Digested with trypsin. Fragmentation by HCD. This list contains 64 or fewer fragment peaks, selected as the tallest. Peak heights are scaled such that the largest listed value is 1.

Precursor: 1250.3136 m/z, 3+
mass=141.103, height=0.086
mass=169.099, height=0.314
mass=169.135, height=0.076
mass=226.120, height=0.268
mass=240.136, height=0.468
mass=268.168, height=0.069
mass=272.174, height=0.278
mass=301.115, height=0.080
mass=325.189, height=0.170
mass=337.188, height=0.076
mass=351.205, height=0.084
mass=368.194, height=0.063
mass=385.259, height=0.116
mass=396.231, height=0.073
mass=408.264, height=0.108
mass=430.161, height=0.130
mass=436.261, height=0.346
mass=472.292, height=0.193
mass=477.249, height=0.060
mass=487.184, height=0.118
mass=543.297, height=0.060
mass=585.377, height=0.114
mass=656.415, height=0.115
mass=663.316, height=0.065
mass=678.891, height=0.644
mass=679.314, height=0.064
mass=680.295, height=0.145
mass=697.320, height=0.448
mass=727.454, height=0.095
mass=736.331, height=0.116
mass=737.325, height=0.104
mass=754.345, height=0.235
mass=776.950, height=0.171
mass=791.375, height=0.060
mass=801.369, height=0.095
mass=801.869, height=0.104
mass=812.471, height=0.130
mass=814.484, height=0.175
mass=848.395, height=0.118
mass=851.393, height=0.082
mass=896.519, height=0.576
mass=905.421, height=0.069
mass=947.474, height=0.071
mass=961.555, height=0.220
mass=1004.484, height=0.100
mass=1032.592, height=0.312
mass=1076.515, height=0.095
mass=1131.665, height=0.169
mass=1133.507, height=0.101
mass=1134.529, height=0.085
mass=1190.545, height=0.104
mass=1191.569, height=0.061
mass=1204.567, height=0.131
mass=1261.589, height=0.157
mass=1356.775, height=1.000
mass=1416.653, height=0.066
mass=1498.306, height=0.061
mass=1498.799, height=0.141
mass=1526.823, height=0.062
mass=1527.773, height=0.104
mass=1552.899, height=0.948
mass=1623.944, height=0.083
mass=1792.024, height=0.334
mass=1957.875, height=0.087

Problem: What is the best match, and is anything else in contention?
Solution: DGQEGPIGPPGPQGEQGVEGAPAAPVPQVAFSAALSLPR
Confidence in the match: 0.99

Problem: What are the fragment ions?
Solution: int AP-CO (141.103); int AP (169.099); int PQ (226.120); int APA (240.136); int GPI (268.168); y2 (272.174); b3 (301.115); int VPQ (325.189); int PAAP (337.188); y3 (385.259); b4 (430.161); int PAAPV (436.261); y4 (472.292); int PPGPQ (477.249); b5 (487.184); int PQVAF (543.297); y5 (585.377); y6 (656.415); y13²⁺ (678.891); b7-H2O (679.314); b7-NH3 (680.295); b7 (697.320); y7 (727.454); b8-H2O (736.331); b8 (754.345); y15²⁺ (776.950); y16²⁺ (812.471); y8 (814.484); b9 (851.393); y18²⁺ (896.519); y9 (961.555); y10 (1032.592); y11 (1131.665); y13 (1356.775); b15 (1416.653); y31²⁺ (1498.306); y31²⁺+i (1498.799); y32²⁺ (1526.823); y15 (1552.899); y16 (1623.944); y18 (1792.024)

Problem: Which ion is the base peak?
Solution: At m/z 1356.775 the ion is y13, which denotes the last 13 residues (PQVAFSAALSLPR), charge 1+.